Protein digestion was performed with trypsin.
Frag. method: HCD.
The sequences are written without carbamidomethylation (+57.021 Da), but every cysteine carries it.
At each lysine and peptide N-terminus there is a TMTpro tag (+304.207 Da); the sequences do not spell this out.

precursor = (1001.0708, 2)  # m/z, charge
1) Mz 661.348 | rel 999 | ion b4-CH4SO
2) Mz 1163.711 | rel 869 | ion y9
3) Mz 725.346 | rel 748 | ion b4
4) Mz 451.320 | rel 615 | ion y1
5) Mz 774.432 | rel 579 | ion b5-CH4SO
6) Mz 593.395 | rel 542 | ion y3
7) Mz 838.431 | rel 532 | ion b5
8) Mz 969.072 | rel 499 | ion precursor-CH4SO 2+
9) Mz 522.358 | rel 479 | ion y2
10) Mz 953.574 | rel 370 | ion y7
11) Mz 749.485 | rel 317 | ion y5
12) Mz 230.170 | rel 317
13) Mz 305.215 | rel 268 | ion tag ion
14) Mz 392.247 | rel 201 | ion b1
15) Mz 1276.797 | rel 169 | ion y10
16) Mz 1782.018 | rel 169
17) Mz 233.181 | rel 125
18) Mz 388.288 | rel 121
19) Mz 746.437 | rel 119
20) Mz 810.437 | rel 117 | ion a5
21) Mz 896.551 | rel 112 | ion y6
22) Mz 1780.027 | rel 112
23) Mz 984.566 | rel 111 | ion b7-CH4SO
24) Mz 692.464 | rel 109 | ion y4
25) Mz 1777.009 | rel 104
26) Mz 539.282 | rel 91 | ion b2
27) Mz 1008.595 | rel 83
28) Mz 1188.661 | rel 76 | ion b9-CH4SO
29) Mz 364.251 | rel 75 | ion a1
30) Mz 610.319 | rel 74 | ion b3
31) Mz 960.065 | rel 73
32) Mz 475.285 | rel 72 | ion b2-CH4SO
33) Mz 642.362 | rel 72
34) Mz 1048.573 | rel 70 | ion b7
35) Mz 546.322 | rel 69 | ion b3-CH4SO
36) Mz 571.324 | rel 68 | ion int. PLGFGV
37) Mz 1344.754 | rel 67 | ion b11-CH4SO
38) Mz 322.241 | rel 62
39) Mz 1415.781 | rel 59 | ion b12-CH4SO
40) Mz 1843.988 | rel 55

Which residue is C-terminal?
K (lysine).

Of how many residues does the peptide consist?
The peptide is 14 residues long.

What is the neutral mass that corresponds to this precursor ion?
That works out to 2000.127 Da: (m/z − 1.00728) × 2.

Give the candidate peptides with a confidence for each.
SM(+15.99)ADIPLGFGVAAK
Estimated probability: 0.99
Next best: none in contention

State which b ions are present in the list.
b1, b2, b3, b4, b5 and b7.

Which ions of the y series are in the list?
y1, y2, y3, y4, y5, y6, y7, y9 and y10.